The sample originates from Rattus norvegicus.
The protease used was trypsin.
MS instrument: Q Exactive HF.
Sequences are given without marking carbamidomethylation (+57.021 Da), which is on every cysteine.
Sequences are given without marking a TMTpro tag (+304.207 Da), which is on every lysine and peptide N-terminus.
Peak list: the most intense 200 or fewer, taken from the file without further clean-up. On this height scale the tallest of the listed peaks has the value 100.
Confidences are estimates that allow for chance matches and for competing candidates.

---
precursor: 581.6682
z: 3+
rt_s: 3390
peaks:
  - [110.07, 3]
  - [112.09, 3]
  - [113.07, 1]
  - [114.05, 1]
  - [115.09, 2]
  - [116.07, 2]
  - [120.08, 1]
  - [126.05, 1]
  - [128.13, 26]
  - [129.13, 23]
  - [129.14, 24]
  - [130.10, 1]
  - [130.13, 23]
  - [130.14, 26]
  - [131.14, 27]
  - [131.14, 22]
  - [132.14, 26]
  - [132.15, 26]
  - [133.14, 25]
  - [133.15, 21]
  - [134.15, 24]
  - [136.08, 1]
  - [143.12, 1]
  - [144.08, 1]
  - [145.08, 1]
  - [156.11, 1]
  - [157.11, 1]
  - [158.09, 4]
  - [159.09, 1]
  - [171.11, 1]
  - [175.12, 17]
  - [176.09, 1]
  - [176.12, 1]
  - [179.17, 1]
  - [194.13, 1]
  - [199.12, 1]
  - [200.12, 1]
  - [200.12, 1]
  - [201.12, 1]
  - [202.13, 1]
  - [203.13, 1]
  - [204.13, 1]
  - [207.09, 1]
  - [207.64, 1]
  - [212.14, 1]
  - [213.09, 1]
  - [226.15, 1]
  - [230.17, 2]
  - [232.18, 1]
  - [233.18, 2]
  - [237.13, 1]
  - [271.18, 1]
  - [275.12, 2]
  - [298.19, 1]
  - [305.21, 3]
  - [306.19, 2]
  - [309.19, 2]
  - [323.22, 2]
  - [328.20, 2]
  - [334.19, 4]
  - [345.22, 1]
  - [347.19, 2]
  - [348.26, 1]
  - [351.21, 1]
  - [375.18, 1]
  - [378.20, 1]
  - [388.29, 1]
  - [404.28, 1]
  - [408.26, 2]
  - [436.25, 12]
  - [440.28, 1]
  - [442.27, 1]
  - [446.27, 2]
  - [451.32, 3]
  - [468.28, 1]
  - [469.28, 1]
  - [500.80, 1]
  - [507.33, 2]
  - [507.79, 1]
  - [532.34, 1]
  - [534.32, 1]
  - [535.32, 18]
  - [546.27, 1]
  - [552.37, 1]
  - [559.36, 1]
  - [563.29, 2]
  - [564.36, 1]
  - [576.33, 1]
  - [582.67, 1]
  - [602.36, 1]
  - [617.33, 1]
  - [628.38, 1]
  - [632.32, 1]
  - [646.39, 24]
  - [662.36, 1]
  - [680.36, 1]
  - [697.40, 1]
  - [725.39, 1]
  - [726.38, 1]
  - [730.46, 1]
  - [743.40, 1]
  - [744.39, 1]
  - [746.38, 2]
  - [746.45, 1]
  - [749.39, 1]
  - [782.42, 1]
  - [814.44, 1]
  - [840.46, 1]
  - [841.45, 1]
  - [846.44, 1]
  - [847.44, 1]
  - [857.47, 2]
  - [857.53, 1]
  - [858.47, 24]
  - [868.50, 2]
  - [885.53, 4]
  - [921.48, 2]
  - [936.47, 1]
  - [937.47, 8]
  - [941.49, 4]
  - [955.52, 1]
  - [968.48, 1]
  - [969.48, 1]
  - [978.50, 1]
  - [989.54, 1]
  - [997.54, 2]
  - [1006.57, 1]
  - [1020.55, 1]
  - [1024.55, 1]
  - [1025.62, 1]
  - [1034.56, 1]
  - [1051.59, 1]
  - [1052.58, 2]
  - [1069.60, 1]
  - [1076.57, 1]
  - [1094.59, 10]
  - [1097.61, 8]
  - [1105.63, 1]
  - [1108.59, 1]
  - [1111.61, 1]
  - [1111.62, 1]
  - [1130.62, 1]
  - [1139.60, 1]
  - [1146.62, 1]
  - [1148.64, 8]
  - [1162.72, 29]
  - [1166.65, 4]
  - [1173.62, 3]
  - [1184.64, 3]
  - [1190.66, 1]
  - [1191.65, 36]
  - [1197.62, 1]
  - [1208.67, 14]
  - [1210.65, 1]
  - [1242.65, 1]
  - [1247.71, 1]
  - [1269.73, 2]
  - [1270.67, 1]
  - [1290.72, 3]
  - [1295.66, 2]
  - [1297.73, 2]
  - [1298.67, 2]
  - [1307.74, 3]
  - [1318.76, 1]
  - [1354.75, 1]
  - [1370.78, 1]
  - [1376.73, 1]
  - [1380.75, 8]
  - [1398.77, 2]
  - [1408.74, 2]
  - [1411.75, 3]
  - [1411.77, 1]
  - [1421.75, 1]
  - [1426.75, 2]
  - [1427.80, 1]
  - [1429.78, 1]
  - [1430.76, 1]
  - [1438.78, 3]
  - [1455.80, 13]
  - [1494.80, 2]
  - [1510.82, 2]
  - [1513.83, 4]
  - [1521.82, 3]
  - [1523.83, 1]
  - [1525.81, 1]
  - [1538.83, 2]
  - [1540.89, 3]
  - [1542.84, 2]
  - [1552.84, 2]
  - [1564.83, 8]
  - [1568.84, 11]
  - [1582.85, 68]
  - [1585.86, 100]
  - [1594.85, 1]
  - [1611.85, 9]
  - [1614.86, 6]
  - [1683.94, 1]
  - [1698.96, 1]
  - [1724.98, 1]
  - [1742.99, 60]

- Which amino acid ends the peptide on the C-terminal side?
  R, arginine.

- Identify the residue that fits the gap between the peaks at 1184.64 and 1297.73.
  A gap of 113.09 fits leucine or isoleucine (L/I), residue mass 113.08.

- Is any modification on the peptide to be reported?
  No, nothing to report.

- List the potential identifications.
  MVPPRPDSLTGLR
Chance of being right: 99%

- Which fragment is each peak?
  112.09 = immonium R-NH3 | 128.13 = reporter | 129.13 = reporter | 129.14 = reporter | 130.13 = reporter | 130.14 = reporter | 131.14 = reporter | 131.14 = reporter | 132.14 = reporter | 132.15 = reporter | 133.14 = reporter | 133.15 = reporter | 134.15 = reporter | 157.11 = y1-H2O | 158.09 = y1-NH3 | 175.12 = y1 | 176.12 = y1 isotope | 271.18 = y2-NH3 | 305.21 = tag ion | 328.20 = y3-NH3 | 345.22 = y3 | 351.21 = int. PPR | 408.26 = a1 | 436.25 = b1 | 446.27 = y4 | 507.33 = a2 | 507.79 = y9++ | 535.32 = b2 | 559.36 = y5 | 563.29 = int. PPRPD | 628.38 = y6-H2O | 646.39 = y6 | 743.40 = y7-H2O | 744.39 = y7-NH3 | 840.46 = y8-H2O | 841.45 = y8-NH3 | 857.53 = a5 | 858.47 = y8 | 868.50 = b5-NH3 | 885.53 = b5 | 997.54 = y9-NH3 | 1094.59 = y10-NH3 | 1097.61 = b7 | 1111.62 = y10 | 1184.64 = b8 | 1190.66 = y11-H2O | 1191.65 = y11-NH3 | 1208.67 = y11 | 1269.73 = a9 | 1290.72 = y12-NH3 | 1297.73 = b9 | 1307.74 = y12 | 1370.78 = a10 | 1398.77 = b10 | 1427.80 = a11 | 1455.80 = b11 | 1742.99 = precursor

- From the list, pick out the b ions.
  b1, b2, b5, b7, b8, b9, b10 and b11.

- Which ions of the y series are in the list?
  y1, y3, y4, y5, y6, y8, y9, y10, y11 and y12.